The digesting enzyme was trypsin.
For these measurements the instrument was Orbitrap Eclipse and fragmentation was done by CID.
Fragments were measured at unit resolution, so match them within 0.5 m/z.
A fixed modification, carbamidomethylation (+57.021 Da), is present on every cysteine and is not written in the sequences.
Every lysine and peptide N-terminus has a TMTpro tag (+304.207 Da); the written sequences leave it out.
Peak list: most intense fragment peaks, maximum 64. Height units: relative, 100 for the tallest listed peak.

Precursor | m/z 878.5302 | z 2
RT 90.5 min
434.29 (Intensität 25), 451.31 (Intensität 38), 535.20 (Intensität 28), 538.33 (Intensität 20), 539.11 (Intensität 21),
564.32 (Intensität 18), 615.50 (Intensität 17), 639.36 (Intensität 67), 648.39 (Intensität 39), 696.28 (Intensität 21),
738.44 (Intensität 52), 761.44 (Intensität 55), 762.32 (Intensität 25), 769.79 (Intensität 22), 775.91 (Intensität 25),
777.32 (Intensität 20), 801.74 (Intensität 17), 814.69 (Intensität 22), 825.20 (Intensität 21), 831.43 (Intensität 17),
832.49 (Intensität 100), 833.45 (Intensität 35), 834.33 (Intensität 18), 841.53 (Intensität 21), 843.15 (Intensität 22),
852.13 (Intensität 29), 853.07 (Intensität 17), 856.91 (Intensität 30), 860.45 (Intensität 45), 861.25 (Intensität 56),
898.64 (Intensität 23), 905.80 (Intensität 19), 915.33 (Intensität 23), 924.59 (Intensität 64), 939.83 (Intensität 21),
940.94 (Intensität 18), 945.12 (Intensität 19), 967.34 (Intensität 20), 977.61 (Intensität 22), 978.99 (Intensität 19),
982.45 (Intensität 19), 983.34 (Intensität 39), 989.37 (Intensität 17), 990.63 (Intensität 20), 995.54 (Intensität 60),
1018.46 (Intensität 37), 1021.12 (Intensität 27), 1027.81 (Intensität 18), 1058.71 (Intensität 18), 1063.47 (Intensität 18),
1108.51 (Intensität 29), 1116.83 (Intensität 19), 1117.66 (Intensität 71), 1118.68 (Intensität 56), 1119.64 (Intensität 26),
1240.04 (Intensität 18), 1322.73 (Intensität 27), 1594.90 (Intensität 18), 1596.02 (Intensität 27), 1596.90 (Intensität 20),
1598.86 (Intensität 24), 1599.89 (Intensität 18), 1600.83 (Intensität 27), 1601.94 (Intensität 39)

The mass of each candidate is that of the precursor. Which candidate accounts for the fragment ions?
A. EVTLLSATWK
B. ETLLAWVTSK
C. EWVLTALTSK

Answer: B
Totals of matched b and y ions: 7 for A, 15 for B and 8 for C.

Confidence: high, 99%
Fragment matches:
434.29  b1 or y1-17
451.31  y1
535.20  b2
538.33  y2
639.36  y3
648.39  b3
738.44  y4
761.44  b4
762.32  b4 M+1
832.49  b5
833.45  b5 M+1
924.59  y5
995.54  y6
1018.46  b6
1108.51  y7
1117.66  b7
1118.68  b7 M+1
1322.73  y9